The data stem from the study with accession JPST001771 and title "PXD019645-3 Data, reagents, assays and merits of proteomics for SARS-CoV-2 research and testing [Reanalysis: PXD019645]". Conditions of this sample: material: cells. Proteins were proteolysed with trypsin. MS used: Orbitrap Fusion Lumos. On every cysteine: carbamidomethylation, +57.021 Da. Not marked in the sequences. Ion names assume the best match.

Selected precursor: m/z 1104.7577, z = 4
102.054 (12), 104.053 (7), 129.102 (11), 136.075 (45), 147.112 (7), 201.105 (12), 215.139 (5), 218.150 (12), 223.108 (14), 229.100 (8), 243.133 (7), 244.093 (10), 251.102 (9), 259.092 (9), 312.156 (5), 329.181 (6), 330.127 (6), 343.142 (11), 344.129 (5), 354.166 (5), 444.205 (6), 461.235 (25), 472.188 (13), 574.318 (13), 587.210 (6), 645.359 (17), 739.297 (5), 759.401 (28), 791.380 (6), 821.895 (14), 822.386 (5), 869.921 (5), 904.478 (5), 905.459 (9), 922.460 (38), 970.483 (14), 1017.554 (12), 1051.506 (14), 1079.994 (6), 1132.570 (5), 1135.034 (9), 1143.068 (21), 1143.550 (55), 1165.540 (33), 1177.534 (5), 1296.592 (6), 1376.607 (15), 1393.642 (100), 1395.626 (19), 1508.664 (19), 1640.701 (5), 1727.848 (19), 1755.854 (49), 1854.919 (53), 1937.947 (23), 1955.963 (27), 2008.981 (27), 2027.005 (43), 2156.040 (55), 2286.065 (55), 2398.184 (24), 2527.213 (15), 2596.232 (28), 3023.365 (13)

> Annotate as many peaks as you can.
y1: 147.112
y2: 218.150
y4: 461.235
y5: 574.318
y6: 645.359
y7: 759.401
y8: 922.460
y9: 1051.506
y10: 1165.540
y11: 1296.592
y12: 1393.642
y13: 1508.664
b2 2+: 129.102
b6: 791.380
b7: 904.478
b8: 1017.554
b9: 1132.570
b14 2+: 821.895
b15: 1755.854
b16: 1854.919
b17: 1955.963
b18: 2027.005
b19: 2156.040
b21: 2398.184
b22: 2527.213
b26: 3023.365
y3-H2O: 329.181
y4-NH3: 444.205
y12-NH3: 1376.607
b15-NH3 2+: 869.921
b17-H2O: 1937.947
b18-H2O: 2008.981
b23-H2O: 2596.232
a15: 1727.848
internal-PM-CO: 201.105
internal-EL-CO: 215.139
internal-SY-CO: 223.108
internal-PM: 229.100
internal-EL: 243.133
internal-NE: 244.093
internal-SY: 251.102
internal-EE: 259.092
internal-AEE: 330.127
internal-PMN: 343.142
internal-MDP: 344.129
internal-PMNE: 472.188
immonium E: 102.054
immonium M: 104.053
immonium Y: 136.075

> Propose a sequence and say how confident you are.
KKEFEELIDSNHDGIVTAEELESYMDPMNEYNALNEAK (prob. 99%)

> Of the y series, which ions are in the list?
y1, y2, y4, y5, y6, y7, y8, y9, y10, y11, y12 and y13.